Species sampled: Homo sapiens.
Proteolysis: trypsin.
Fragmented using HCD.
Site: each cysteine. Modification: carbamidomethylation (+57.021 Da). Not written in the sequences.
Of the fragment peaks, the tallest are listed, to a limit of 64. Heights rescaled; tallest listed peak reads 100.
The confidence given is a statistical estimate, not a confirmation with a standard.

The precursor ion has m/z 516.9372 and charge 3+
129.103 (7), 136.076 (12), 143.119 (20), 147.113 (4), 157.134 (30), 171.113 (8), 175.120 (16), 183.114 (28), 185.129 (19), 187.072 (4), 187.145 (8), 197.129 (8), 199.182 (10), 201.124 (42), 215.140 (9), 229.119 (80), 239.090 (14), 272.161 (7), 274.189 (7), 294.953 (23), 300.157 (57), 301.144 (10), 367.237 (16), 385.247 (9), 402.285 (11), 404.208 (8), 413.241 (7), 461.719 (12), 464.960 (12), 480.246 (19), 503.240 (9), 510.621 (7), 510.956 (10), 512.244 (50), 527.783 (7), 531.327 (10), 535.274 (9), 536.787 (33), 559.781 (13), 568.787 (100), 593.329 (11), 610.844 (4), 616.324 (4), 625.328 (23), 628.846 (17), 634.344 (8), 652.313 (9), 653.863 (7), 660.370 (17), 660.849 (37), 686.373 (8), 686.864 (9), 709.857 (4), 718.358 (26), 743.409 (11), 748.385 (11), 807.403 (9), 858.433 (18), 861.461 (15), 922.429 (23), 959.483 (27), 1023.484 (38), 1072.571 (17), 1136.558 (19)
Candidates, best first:
  LDAILTDM(+15.99)EEKVR	99%
Chemical formula: C65H113N17O24S | Theoretical neutral mass: 1547.7865 Da | Error: +2.1 ppm | Share of listed intensity explained: 76% | Backbone bonds with an ion: 12 of 12 | Source protein: 5-phosphohydroxy-L-lysine phospho-lyase (PHYKPL, Q8IUZ5) | Residues: 429-441 | Species: Homo sapiens | Stretches of unproven order: none
Marked peaks:
157.134,int AI-CO
175.120,y1
185.129,int AI
187.072,int DA
187.145,int LT-CO
197.129,int LT-H2O
201.124,a2
215.140,int LT
229.119,b2
272.161,a3
274.189,y2
300.157,b3
385.247,a4
402.285,y3
404.208,y6++
413.241,b4
461.719,y7++
480.246,y8-CH4SO++
503.240,y8-H2O++
512.244,y8++
531.327,y4
536.787,y9-CH4SO++
559.781,y9-H2O++
568.787,y9++
593.329,y10-CH4SO++
616.324,y10-H2O++
625.328,y10++
628.846,y11-CH4SO++
660.370,y5
660.849,y11++
709.857,y12-NH3++
718.358,y12++
743.409,y6-CH4SO
807.403,y6
858.433,y7-CH4SO
922.429,y7
959.483,y8-CH4SO
1023.484,y8
1072.571,y9-CH4SO
1136.558,y9